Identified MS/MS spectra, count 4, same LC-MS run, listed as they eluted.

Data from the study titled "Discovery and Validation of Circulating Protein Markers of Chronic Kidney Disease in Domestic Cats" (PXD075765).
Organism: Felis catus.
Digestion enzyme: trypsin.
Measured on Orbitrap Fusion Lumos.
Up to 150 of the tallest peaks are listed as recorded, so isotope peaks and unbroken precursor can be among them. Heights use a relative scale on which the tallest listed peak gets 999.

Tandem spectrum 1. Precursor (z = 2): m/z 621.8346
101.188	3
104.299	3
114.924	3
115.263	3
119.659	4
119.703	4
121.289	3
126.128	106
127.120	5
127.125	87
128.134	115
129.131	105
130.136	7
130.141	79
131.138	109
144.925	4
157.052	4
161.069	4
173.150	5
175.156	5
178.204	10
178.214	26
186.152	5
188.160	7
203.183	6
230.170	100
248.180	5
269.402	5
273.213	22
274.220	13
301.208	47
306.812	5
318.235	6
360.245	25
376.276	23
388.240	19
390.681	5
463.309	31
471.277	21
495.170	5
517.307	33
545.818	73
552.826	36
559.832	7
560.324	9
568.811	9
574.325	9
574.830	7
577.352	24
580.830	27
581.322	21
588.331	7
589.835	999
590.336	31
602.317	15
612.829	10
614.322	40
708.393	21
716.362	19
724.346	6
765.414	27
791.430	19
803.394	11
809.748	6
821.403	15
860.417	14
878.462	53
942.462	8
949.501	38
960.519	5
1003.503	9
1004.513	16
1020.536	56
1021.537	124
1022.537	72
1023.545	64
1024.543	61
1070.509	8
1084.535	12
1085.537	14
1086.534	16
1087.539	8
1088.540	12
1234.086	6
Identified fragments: 126.128 tag reporter, 127.120 tag reporter, 127.125 tag reporter, 128.134 tag reporter, 129.131 tag reporter, 130.136 tag reporter, 130.141 tag reporter, 131.138 tag reporter, 230.170 cleaved tag, 273.213 a1, 301.208 b1, 360.245 a2, 376.276 y1, 388.240 b2, 463.309 y2, 471.277 b3-CH4SO, 560.324 y3-NH3, 577.352 y3, 589.835 prec-CH4SO(2+), 590.336 prec-CH4SO(2+) M+1, 602.317 b4-CH4SO, 612.829 prec-H2O(2+), 708.393 y4, 716.362 b5-CH4SO, 791.430 y5-CH4SO, 803.394 b6-CH4SO, 878.462 y6-CH4SO, 942.462 y6
Best hit: (+229.16)-ASM(+15.99)MNSK(+229.16)
Match confidence: high
Not ruled out: none close
Elemental formula: C45[13C]8H93N11[15N]2O16S2
Calculated monoisotopic mass: 1241.6514 Da
Error: +2.6 ppm
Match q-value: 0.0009
Taxon: Felis catus
Observed mass: 1241.655 Da

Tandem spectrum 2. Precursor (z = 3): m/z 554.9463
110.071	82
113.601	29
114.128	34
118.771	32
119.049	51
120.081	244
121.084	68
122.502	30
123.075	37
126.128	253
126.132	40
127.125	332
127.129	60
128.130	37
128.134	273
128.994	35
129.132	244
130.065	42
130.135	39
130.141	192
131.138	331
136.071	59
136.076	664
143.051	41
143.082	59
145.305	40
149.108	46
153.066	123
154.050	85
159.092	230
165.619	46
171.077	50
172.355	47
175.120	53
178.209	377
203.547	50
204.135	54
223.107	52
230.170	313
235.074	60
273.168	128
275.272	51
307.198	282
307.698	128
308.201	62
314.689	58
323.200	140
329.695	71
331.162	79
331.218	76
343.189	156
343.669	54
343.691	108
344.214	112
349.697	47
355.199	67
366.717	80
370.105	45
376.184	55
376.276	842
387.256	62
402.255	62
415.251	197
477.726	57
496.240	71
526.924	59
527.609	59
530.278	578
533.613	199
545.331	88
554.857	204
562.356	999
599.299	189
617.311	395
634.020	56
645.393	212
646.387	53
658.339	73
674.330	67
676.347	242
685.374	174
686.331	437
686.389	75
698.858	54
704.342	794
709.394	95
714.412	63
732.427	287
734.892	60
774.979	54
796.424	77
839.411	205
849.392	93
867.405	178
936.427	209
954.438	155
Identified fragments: 126.128 tag reporter, 126.132 tag reporter, 127.125 tag reporter, 127.129 tag reporter, 128.130 tag reporter, 128.134 tag reporter, 129.132 tag reporter, 130.135 tag reporter, 130.141 tag reporter, 131.138 tag reporter, 136.076 imm Y, 159.092 imm W, 230.170 cleaved tag, 235.074 internal SM(+15.99), 273.168 y2-NH3(2+), 323.200 y3-CH4SO(2+), 344.214 b1, 355.199 y3(2+), 376.276 y1, 387.256 a2, 415.251 b2, 530.278 b3, 533.613 prec-CH4SO(3+), 545.331 y2-NH3, 562.356 y2, 599.299 b4-H2O, 617.311 b4, 645.393 y3-CH4SO, 676.347 a5, 686.331 b5-H2O, 704.342 b5, 709.394 y3, 732.427 y4-CH4SO, 796.424 y4, 839.411 a6, 849.392 b6-H2O, 867.405 b6, 936.427 b7-H2O, 954.438 b7
Best hit: (+229.16)-NADSSYSM(+15.99)WK(+229.16)
Match confidence: very high
Not ruled out: none close
Elemental formula: C67[13C]8H113N15[15N]2O23S
Calculated monoisotopic mass: 1661.8125 Da
Error: +2.7 ppm
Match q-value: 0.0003
Taxon: Felis catus
Observed mass: 1661.817 Da

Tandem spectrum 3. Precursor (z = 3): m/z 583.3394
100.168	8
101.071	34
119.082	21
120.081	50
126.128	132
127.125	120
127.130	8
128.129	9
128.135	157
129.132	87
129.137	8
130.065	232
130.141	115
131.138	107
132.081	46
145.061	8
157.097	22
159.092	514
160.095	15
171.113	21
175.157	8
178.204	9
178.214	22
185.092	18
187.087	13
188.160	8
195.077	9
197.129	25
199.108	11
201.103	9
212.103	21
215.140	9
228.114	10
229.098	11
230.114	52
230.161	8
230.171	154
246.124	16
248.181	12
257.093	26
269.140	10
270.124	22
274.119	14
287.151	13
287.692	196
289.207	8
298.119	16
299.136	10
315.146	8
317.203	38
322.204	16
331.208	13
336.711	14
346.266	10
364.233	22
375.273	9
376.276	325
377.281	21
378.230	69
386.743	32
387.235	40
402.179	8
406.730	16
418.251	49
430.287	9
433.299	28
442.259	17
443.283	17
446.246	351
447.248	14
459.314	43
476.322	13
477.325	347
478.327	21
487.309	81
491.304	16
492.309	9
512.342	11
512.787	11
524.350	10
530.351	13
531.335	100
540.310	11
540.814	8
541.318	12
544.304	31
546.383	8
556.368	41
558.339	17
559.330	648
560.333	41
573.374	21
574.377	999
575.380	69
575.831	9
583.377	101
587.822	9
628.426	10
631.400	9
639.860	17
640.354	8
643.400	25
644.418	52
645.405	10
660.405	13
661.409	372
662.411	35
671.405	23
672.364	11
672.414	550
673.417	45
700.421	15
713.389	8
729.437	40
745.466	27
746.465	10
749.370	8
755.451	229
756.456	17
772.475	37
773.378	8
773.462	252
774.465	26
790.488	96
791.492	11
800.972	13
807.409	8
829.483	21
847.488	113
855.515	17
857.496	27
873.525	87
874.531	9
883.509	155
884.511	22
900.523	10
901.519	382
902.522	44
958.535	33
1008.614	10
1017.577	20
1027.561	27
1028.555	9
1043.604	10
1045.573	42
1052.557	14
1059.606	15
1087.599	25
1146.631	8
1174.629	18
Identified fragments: 101.071 imm Q, 126.128 tag reporter, 127.125 tag reporter, 127.130 tag reporter, 128.129 tag reporter, 128.135 tag reporter, 129.132 tag reporter, 129.137 tag reporter, 130.141 tag reporter, 131.138 tag reporter, 157.097 internal SP-CO, 159.092 imm W, 160.095 imm W M+1, 171.113 internal PT-CO, 185.092 internal SP, 197.129 internal LT-H2O, 199.108 internal PT, 212.103 internal TQ-H2O, 215.140 internal LT, 230.114 internal TQ, 230.161 y2-H2O(2+), 230.171 cleaved tag, 246.124 internal WS-CO, 274.119 internal WS, 287.151 internal QW-CO, 287.692 y3(2+), 289.207 a1, 315.146 internal QW, 317.203 b1, 322.204 y4-H2O(2+), 331.208 y4(2+), 376.276 y1, 377.281 y1 M+1, 402.179 internal QWS, 418.251 a2, 446.246 b2, 447.248 b2 M+1, 459.314 y2-H2O, 477.325 y2, 478.327 y2 M+1, 531.335 a3, 541.318 b3-H2O, 556.368 y3-H2O, 559.330 b3, 560.333 b3 M+1, 574.377 y3, 575.380 y3 M+1, 643.400 y4-H2O, 644.418 a4, 661.409 y4, 662.411 y4 M+1, 672.414 b4, 673.417 b4 M+1, 745.466 a5, 746.465 a5 M+1, 755.451 b5-H2O, 756.456 b5-H2O M+1, 773.462 b5, 774.465 b5 M+1, 829.483 y5-H2O, 847.488 y5, 873.525 a6, 874.531 a6 M+1, 883.509 b6-H2O, 884.511 b6-H2O M+1, 901.519 b6, 902.522 b6 M+1, 1059.606 a7, 1087.599 b7, 1146.631 a8, 1174.629 b8
Best hit: (+229.16)-SEILTQWSPTK(+229.16)
Match confidence: very high
Not ruled out: none close
Elemental formula: C74[13C]8H132N16[15N]2O23
Calculated monoisotopic mass: 1746.9922 Da
Error: +2.4 ppm
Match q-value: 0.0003
Taxon: Felis catus
Observed mass: 1746.996 Da

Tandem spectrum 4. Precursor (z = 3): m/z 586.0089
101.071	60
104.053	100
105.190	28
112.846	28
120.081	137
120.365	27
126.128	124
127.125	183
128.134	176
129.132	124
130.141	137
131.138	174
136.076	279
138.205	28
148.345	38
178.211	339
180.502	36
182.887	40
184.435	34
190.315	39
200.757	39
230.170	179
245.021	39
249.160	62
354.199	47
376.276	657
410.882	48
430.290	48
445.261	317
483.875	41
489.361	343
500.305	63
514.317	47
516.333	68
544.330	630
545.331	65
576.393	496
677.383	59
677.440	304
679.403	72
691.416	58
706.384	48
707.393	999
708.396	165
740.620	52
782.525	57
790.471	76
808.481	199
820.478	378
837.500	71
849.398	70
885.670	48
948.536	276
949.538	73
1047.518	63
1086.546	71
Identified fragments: 101.071 imm Q, 104.053 imm M, 126.128 tag reporter, 127.125 tag reporter, 128.134 tag reporter, 129.132 tag reporter, 130.141 tag reporter, 131.138 tag reporter, 136.076 imm Y, 230.170 cleaved tag, 376.276 y1, 445.261 b2, 489.361 y2, 516.333 a3, 544.330 b3, 545.331 b3 M+1, 576.393 y3, 677.440 y4, 679.403 a4, 707.393 b4, 708.396 b4 M+1, 790.471 y5-H2O, 808.481 y5, 820.478 b5, 948.536 b6, 949.538 b6 M+1
Best hit: (+229.16)-NTVYLQMTSLK(+229.16)
Match confidence: very high
Not ruled out: none close
Elemental formula: C73[13C]8H136N16[15N]2O22S
Calculated monoisotopic mass: 1755.0006 Da
Error: +2.4 ppm
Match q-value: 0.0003
Taxon: Felis catus
Observed mass: 1755.005 Da